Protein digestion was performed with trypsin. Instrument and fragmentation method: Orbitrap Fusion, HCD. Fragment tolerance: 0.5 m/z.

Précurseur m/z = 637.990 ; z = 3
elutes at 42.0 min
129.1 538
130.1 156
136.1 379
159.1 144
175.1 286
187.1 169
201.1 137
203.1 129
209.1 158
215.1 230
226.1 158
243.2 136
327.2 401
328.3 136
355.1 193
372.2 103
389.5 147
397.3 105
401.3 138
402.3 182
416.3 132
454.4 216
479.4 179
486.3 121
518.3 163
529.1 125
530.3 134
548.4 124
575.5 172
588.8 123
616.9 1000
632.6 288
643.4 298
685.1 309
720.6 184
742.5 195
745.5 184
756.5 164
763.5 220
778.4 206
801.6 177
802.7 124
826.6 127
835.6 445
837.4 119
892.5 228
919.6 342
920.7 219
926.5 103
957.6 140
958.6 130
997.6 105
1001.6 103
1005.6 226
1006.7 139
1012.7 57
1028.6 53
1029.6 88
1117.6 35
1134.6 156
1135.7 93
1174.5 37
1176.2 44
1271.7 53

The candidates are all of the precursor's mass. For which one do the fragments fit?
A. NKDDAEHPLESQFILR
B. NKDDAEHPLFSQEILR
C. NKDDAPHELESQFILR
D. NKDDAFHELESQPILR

Answer: C
Totals of matched b and y ions: 14 for A, 13 for B, 18 for C and 11 for D.

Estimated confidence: 0.99
Fragment assignments: y1 = 175.1; y3 = 401.3; y4 = 548.4; y6 = 763.5; y7 = 892.5; y8 = 1005.6; y9 = 1134.6; y10 = 1271.7; y11++ = 685.1; y12++ = 720.6; y14++ = 835.6; b2 = 243.2; b8++ = 454.4; b10++ = 575.5; b13++ = 756.5; y6-H2O = 745.5; y9-NH3 = 1117.6; y14-H2O++ = 826.6; b2-NH3 = 226.1; a2 = 215.1; y8 iso1 = 1006.7; y9 iso1 = 1135.7